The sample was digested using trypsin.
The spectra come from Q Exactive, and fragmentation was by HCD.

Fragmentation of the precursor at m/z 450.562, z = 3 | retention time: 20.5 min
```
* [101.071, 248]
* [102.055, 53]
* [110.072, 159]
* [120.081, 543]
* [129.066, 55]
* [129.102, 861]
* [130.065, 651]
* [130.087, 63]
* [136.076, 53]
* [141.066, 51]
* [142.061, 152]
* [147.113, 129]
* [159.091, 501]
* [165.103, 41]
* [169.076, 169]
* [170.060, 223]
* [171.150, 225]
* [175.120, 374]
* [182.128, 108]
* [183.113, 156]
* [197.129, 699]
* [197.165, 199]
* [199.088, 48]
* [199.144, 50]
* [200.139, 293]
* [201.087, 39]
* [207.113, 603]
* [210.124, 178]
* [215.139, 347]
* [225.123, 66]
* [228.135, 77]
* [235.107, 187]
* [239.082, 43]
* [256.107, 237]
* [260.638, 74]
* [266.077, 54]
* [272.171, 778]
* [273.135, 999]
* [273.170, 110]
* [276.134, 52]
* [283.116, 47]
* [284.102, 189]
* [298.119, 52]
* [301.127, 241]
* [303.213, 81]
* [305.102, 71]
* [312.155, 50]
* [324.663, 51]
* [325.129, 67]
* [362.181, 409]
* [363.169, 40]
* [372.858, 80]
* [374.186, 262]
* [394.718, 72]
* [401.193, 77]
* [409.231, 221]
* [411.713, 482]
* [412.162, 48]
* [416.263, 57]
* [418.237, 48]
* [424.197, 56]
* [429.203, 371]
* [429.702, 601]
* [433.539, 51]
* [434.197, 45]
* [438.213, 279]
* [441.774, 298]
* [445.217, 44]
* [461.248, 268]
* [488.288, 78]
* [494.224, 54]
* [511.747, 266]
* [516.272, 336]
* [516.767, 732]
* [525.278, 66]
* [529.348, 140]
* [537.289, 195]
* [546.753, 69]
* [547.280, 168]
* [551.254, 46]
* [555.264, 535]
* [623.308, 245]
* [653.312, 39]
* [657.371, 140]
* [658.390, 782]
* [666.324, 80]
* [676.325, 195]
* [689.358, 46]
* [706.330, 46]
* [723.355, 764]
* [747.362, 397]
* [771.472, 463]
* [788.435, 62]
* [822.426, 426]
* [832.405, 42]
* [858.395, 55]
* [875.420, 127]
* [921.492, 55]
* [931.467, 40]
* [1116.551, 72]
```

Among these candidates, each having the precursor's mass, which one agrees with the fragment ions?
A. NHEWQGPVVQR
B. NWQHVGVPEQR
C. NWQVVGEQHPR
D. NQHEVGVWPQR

The answer is C. b and y ions matched to peaks: 1 for A, 5 for B, 13 for C and 1 for D.

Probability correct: 0.99
Fragment annotation:
a2	273.135
y2	272.171
y6	723.355
y9-17^2	516.767
Imm-W	159.091
y7^2	411.713
y7	822.426
y6^2	362.181
y1	175.120
y9-18^2	516.272
y8^2	461.248
Imm-Q	101.071
b2	301.127
y3	409.231
y4	537.289
b2-17	284.102
Imm-H	110.072
y5	666.324
a3	401.193
y4-17^2	260.638
y9^2	525.278
y8	921.492
Imm-E	102.055
y5-18^2	324.663
b3-17	412.162
b2-18	283.116
y6-17	706.330
Looks chimeric with: ELSFQAEEDRK/3 at m/z 451.22, with y1 147.113, y2 303.213, y4 547.280, y5 676.325, y6 747.362, y7 875.420